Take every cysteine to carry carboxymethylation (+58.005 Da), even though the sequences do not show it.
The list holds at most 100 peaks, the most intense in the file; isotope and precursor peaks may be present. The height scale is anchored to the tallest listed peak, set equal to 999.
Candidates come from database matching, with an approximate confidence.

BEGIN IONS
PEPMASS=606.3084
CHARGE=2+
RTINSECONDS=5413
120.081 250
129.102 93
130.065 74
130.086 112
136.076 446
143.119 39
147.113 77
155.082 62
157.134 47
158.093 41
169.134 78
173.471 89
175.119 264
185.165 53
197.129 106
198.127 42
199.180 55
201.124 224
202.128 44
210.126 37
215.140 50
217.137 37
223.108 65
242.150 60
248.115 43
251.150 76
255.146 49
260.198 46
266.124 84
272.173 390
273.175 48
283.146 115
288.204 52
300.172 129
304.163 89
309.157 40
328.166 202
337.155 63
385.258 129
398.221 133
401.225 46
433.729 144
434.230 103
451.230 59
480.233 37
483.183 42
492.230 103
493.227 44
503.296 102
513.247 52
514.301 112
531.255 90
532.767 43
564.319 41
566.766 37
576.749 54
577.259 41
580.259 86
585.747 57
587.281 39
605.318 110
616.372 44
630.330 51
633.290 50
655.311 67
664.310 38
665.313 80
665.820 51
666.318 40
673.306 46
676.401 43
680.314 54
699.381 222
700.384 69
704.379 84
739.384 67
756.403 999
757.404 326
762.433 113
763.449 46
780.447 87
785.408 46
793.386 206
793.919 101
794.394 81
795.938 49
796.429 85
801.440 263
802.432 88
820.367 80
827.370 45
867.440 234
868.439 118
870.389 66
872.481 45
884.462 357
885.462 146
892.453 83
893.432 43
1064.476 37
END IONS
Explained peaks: y1-NH3 158.093, y1 175.119, y2-NH3 255.146, y2 272.173, y2 isotope 273.175, a2 300.172, b2 328.166, y3 385.258, y8-H2O^2 433.729, y8-H2O^2 isotope 434.230, b4 513.247, y4 514.301, b6-H2O 680.314, y6 699.381, y6 isotope 700.384, y7 756.403, y7 isotope 757.404, b7 827.370, y8-NH3 867.440, y8-NH3 isotope 868.439, y8 884.462, y8 isotope 885.462
Proposed peptide: [+27.9949]-WLQGGQELPR
Estimated confidence: very likely, 90%
Other candidates: none
Chemical formula: C54H82N16O16
Calculated mass: 1210.6095 Da
Error: -6.0 ppm
Intensity explained: 41%
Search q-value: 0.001
Precursor neutral mass: 1210.602 Da
Residues the ladder does not order: W1-L2, G5-Q6

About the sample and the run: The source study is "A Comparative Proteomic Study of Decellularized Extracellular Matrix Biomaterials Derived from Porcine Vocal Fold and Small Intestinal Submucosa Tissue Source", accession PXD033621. Sample organism: Sus scrofa. The sample: material: vocal fold; treatment: decellularized. Protease used: trypsin. The data come from Orbitrap Fusion.